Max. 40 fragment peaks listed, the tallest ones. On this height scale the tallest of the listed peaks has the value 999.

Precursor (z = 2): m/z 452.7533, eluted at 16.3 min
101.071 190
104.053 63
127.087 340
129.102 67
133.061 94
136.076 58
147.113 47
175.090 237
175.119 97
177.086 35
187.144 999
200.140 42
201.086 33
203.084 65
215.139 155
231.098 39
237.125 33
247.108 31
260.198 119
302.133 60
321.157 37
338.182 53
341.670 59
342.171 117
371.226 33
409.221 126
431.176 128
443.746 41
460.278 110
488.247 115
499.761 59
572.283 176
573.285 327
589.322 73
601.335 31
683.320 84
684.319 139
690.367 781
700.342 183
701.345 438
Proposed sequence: TITEAELK
Confidence: 0.99
Formula: C39H69N9O15; Monoisotopic mass: 903.4913 Da; Intensity explained: 45%; Measured neutral mass: 903.492 Da; Residues the ladder does not order: T1-I2, A5-E6
Annotated peaks: y1-H2O at 129.10 | y1 at 147.11 | a2 at 187.14 | internal-EA at 201.09 | b2 at 215.14 | internal-TE at 231.10 | y2 at 260.20 | internal-TEA at 302.13 | y3-H2O at 371.23 | internal-TEAE at 431.18 | parent-H2O++ at 443.75 | y4 at 460.28 | y5 at 589.32 | y6 at 690.37

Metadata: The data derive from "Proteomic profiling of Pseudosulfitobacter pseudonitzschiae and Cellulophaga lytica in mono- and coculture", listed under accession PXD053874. Species in the dataset: Cellulophaga lytica and Pseudosulfitobacter pseudonitzschiae. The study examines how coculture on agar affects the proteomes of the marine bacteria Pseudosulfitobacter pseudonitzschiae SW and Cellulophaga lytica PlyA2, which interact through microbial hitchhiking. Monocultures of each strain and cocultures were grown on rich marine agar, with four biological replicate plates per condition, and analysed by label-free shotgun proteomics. The sample: material: cells from agar colonies; medium: RMAR agar (1.2% agar). Proteolysis: trypsin. Spectra from Orbitrap Exploris 480, fragmentation method HCD.